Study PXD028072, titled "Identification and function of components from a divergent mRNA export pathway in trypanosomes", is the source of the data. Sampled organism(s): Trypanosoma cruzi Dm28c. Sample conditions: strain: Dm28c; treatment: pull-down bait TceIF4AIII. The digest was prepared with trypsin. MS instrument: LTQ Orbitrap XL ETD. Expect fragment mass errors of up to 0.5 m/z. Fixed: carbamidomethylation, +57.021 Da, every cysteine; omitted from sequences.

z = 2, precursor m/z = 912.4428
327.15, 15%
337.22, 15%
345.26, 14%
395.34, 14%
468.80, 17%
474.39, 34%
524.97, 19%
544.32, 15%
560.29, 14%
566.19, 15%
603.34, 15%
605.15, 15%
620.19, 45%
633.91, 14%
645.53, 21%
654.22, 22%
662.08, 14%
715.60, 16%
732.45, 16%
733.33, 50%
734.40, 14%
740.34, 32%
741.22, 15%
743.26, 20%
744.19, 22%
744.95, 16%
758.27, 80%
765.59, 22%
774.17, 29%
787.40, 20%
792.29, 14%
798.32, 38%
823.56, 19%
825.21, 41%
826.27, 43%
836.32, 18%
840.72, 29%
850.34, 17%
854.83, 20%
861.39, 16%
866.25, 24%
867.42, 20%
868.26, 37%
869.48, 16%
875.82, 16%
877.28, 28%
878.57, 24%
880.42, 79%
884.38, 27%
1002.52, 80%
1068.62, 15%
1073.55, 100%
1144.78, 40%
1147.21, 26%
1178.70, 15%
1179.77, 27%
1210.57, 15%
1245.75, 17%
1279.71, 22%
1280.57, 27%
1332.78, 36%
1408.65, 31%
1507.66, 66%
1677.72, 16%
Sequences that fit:
- (fo)-SQTFSTAADNQTQVGIK - 0.70
- S(fo)QTFSTAADNQTQVGIK - 0.15
Matched peaks for the leading candidate:
y5: 544.32
y6 +T: 645.53
y9 +DNQ: 1002.52
y10 +A: 1073.55
y11 +A: 1144.78
y12 +T: 1245.75
y13 +S: 1332.78
y14^2 +F: 740.34
b3 +(fo)-SQT: 345.26
b12: 1280.57
b13 +Q: 1408.65
b14 +V: 1507.66
b16 +GI: 1677.72
b3-H2O: 327.15
b7-H2O: 733.33